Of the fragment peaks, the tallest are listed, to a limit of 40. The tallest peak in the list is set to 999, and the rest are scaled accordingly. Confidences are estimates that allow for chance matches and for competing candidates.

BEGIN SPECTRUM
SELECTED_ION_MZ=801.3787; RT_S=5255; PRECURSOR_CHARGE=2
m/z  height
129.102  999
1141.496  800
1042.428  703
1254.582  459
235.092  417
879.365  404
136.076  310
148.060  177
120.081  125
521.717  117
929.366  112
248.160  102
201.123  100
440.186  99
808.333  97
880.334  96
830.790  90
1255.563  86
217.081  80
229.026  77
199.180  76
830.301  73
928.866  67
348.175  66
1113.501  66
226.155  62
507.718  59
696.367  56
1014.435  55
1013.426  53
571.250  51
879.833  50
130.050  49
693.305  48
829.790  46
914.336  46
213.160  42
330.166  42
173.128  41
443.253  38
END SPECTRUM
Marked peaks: b9 at 1141.50, b8 at 1042.43, b10 at 1254.58, y2 at 235.09, b7 at 879.37, imm(Y) at 136.08, y1 at 148.06, imm(F) at 120.08, b8(2+) at 521.72, LS internal at 201.12, b7(2+) at 440.19, b6 at 808.33, y2-H2O at 217.08, y3 at 348.18, a9 at 1113.50, a8 at 1014.44, b9(2+) at 571.25, y1-H2O at 130.05, b5 at 693.31, VL internal at 213.16, y3-H2O at 330.17, LS-CO internal at 173.13, y4-H2O at 443.25
Top hit: KC(cam)EFQDAYVLLSE, probability 99%
Calculated monoisotopic mass: 1600.7443 Da; Precursor mass error: -0.9 ppm; Bonds covered: 8 of 12; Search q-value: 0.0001

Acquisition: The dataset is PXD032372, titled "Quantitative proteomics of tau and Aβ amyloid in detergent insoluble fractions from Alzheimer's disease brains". The biological source of the sample is Homo sapiens. Experimental condition: material: frontal cortex; clinical group: Alzheimer's disease. Enzymatic digestion was performed using Lys-N. Spectra were acquired by HCD fragmentation; the instrument was Orbitrap Eclipse.